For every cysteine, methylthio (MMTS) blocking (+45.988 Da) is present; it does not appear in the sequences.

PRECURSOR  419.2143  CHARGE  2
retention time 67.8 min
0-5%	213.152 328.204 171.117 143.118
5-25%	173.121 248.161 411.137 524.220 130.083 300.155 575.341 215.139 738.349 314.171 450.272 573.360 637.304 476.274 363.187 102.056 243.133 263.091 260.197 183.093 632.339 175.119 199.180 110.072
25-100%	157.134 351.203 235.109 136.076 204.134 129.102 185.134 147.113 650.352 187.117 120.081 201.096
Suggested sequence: CLVLDTK [0.90]
Modifications: only the fixed ones | Mass error: +0.5 ppm | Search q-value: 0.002
Fragment ions: 129.102 y1-18; 147.113 y1; 248.161 y2; 575.341 y5; 476.274 y4; 363.187 y3; 263.091 b2
Probable co-eluting peptide: ALEAVFGK/2 at m/z 417.74, with 204.134 y2; 314.171 b3; 351.203 y3; 450.272 y4; 650.352 y6

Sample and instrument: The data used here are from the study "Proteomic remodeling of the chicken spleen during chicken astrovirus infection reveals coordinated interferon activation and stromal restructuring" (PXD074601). Source species: Gallus gallus. Sample conditions: strain: specific-pathogen-free White Leghorn; material: spleen; time: 4 days post-infection. The proteins underwent trypsin digestion. Data acquired on Q Exactive.